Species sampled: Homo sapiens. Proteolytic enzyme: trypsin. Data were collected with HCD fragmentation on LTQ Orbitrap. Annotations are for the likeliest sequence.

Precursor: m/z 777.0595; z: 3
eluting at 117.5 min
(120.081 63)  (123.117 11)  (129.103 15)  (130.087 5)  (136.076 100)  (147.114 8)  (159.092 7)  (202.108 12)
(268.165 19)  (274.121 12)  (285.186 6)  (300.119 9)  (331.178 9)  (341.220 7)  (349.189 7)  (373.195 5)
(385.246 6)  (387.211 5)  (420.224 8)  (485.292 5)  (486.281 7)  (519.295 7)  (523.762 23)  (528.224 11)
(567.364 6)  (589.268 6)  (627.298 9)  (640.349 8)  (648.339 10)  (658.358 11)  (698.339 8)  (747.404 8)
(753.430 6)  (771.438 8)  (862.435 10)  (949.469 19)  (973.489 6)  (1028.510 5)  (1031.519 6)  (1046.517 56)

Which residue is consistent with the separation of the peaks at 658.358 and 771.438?
Difference 113.080, in line with leucine or isoleucine (L/I) (residue mass 113.084).

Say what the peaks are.
y1 +K = 147.114 | y2 +W[Oxidation] = 349.189 | y3 +A = 420.224 | y4 +V = 519.295 | y5 +E = 648.339 | y6 +V = 747.404 | y7 +D = 862.435 | y8 +S = 949.469 | y9 +P = 1046.517 | y9^2 = 523.762 | b4 = 385.246 | b6 +C[Carbamidomethyl]L = 658.358 | b7 +I = 771.438 | b9 +SD = 973.489 | y1-H2O = 129.103 | y1-NH3 = 130.087 | y2-H2O = 331.178 | y9-H2O = 1028.510 | b3-H2O = 268.165 | b6-H2O = 640.349 | b7-H2O = 753.430 | internal C[Carbamidomethyl]L = 274.121 | internal PSD = 300.119 | internal PSDVEV = 627.298 | immonium F = 120.081 | immonium Y = 136.076 | immonium W = 159.092

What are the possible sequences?
ATLVC[Carbamidomethyl]LISDFYPSDVEVAW[Oxidation]K
How sure: 90%
Competing matches: -

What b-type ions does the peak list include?
b4, b6, b7 and b9.

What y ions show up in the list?
y1, y2, y3, y4, y5, y6, y7, y8 and y9.

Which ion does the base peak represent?
The ion at m/z 136.076 is immonium Y, corresponding to the immonium ion of tyrosine.